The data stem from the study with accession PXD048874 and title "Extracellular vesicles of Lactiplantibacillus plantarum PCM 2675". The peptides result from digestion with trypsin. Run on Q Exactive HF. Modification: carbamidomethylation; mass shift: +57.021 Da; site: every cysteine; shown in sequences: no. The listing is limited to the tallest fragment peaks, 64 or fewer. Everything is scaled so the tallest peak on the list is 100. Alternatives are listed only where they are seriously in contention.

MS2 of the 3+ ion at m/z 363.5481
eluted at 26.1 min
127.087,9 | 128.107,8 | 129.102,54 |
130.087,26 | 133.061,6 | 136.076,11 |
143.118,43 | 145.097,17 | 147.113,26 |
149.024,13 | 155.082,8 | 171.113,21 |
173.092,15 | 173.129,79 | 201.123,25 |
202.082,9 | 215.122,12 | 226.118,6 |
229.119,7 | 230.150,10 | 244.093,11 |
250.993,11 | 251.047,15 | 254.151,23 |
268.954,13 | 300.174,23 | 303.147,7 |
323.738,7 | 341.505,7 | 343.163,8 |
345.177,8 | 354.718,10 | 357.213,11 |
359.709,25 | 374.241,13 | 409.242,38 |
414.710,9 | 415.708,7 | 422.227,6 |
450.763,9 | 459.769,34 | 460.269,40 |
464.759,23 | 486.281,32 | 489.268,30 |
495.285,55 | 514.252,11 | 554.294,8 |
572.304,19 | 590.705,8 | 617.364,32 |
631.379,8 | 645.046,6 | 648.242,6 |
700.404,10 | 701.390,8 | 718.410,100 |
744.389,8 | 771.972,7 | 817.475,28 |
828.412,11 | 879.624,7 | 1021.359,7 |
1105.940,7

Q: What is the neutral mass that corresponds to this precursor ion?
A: 1087.622 Da, which is the difference m/z − 1.00728 multiplied by 3.

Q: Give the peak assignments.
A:
m/z 129.102: y1-18
m/z 130.087: y1-17
m/z 143.118: a2
m/z 145.097: int. AT-28
m/z 147.113: y1
m/z 155.082: int. AT-18
m/z 171.113: b2
m/z 173.092: int. AT
m/z 173.129: int. TV-28
m/z 201.123: int. TV
m/z 230.150: int. TK
m/z 244.093: int. DQ
m/z 254.151: b3-18
m/z 343.163: int. DQV
m/z 345.177: int. TKD
m/z 357.213: y3-17
m/z 359.709: y6^2
m/z 374.241: y3
m/z 409.242: y7^2
m/z 450.763: y8-18^2
m/z 459.769: y8^2
m/z 460.269: y8^2+i
m/z 486.281: y9-18^2
m/z 489.268: y4
m/z 495.285: y9^2
m/z 617.364: y5
m/z 700.404: y6-18
m/z 701.390: y6-17
m/z 718.410: y6
m/z 817.475: y7

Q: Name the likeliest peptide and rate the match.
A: VATVTKDQVK
Match probability: 0.99

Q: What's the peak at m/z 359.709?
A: m/z 359.709 is labelled y6^2, which refers to the last 6 residues (TKDQVK), charge 2+.

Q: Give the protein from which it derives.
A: Large ribosomal subunit protein uL11 (rplK, Q88YX0, Lactiplantibacillus plantarum), residues 97 to 106 (other genes whose proteins hold it: 1).

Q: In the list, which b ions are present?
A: b2.